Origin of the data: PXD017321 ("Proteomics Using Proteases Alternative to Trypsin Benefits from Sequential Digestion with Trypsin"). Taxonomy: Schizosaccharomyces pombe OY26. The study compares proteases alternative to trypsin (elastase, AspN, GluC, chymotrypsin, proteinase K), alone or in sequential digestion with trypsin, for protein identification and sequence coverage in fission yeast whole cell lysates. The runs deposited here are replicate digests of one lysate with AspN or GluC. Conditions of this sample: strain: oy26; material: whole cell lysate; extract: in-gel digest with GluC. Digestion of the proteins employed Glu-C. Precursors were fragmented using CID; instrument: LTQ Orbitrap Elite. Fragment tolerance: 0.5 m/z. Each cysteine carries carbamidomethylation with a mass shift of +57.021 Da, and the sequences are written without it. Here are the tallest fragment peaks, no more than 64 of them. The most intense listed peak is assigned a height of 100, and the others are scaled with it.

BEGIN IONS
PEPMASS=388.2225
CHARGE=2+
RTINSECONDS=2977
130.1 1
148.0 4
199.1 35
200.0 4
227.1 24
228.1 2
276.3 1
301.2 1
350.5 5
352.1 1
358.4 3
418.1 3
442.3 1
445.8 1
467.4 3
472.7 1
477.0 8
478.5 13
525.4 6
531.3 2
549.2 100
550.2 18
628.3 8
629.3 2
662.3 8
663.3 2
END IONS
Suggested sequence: LLAKAME [99%]
Precursor mass error: -0.7 ppm
Backbone bonds with an ion: 4 of 6
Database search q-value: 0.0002
Species: Schizosaccharomyces pombe
Measured neutral mass: 774.430 Da
Identified fragments: 148.0 [y1], 199.1 [a2], 227.1 [b2], 478.5 [y4], 549.2 [y5], 550.2 [y5 M+1], 628.3 [b6], 629.3 [b6 M+1], 662.3 [y6], 663.3 [y6 M+1]